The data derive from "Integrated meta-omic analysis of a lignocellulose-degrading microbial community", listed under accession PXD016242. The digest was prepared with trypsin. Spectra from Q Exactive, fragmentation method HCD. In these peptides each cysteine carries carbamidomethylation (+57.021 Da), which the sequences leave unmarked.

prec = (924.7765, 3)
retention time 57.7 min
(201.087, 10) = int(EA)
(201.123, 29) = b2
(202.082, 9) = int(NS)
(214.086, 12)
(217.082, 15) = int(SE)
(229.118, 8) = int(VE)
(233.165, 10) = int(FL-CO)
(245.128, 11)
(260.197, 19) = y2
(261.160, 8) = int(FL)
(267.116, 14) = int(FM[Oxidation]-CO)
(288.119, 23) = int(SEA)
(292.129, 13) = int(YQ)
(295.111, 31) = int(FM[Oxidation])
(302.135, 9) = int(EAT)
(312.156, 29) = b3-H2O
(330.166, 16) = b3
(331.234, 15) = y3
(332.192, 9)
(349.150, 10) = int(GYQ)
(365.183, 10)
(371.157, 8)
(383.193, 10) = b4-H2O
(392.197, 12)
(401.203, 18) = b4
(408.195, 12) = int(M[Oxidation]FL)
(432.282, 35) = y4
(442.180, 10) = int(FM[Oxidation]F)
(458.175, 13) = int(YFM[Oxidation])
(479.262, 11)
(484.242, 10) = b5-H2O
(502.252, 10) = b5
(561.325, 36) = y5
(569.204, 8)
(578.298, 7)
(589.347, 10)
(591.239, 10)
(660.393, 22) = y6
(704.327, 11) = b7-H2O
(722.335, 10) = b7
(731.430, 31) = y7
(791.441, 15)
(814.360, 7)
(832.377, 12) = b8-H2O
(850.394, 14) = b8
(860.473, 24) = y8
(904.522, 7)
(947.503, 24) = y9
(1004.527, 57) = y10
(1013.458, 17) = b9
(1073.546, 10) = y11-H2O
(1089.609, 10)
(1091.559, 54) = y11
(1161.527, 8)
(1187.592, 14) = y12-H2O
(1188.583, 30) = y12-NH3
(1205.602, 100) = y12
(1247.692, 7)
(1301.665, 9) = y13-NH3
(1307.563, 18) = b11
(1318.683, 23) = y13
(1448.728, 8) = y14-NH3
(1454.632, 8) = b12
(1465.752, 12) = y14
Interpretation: LSEATGYQYFM[Oxidation]FLNSGSEAVETALK (prob. 0.99)
Calculated monoisotopic mass: 2771.3000 Da; Bonds covered: 20 of 24; Organism: Coprothermobacter proteolyticus; Residues the ladder does not order: L1-S2, G6-Y7, F10-M11, L24-K25